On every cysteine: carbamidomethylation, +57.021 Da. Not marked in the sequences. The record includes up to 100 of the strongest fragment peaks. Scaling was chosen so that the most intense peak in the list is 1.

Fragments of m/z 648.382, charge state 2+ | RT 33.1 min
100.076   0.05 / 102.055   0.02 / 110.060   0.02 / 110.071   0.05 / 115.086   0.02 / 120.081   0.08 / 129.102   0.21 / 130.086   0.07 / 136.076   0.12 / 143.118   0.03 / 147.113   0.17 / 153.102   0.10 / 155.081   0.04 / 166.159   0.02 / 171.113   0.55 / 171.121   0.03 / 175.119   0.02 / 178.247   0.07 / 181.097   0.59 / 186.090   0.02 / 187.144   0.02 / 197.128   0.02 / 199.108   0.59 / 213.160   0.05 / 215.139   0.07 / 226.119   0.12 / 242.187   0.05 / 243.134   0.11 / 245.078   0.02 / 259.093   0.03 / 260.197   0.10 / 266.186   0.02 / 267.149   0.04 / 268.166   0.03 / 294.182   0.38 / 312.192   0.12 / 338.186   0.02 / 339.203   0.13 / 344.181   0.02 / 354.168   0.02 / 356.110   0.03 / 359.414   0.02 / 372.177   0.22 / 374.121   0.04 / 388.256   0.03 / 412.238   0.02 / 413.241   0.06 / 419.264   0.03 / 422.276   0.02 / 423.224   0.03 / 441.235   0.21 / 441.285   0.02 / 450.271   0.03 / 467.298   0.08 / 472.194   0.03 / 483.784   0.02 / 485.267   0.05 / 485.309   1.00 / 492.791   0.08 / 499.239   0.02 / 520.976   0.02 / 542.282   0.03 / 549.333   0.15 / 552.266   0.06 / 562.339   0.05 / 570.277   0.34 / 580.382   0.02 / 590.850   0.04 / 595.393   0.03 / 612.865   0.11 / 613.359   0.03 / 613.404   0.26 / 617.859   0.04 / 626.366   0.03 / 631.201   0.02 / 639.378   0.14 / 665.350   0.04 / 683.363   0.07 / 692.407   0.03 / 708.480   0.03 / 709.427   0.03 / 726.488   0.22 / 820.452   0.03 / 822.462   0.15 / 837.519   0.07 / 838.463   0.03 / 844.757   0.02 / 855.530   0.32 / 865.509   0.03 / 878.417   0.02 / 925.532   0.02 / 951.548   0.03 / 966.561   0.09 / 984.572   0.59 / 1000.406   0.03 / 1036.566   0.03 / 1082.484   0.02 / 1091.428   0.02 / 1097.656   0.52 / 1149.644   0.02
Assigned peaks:
- y1 +K, 147.11
- y2 +L, 260.20
- y3 +Q, 388.26
- y4 +P, 485.31
- y5 +K, 613.40
- y6 +L, 726.49
- y7 +E, 855.53
- y8 +E, 984.57
- y8^2, 492.79
- y9 +L, 1097.66
- y9^2, 549.33
- b2 +[Delta:H(2)C(2)]-AT, 199.11
- b3 +L, 312.19
- b4 +E, 441.24
- b5 +E, 570.28
- b6 +L, 683.36
- b9 +KPQ, 1036.57
- b10 +L, 1149.64
- y1-H2O, 129.10
- y1-NH3, 130.09
- y2-H2O, 242.19
- y4-H2O, 467.30
- y7-H2O, 837.52
- y7-H2O^2, 419.26
- y8-H2O, 966.56
- y8-H2O^2, 483.78
- y10-H2O^2, 590.85
- b2-H2O, 181.10
- b3-H2O, 294.18
- b4-H2O, 423.22
- b5-H2O, 552.27
- b6-H2O, 665.35
- a2, 171.11
- a4, 413.24
- a5, 542.28
- p-H2O^2, 639.38
- internal TL-CO, 187.14
- internal TL-H2O, 197.13
- internal TL, 215.14
- internal PQ, 226.12
- internal LE, 243.13
- internal EE, 259.09
- internal PQL, 339.20
- internal TLE, 344.18
- internal LEE-H2O, 354.17
- internal LEE, 372.18
- Imm-E, 102.06
Plausible peptides:
1) [Delta:H(2)C(2)]-ATLEELKPQLK (prob. 0.60)
Observed mass: 1294.749 Da

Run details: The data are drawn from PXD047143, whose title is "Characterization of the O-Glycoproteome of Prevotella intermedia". The sample was taken from Prevotella intermedia ATCC 25611 = DSM 20706. Conditions of this sample: strain: ATCC 25611. Proteolysis: trypsin. MS instrument: Orbitrap Fusion Lumos.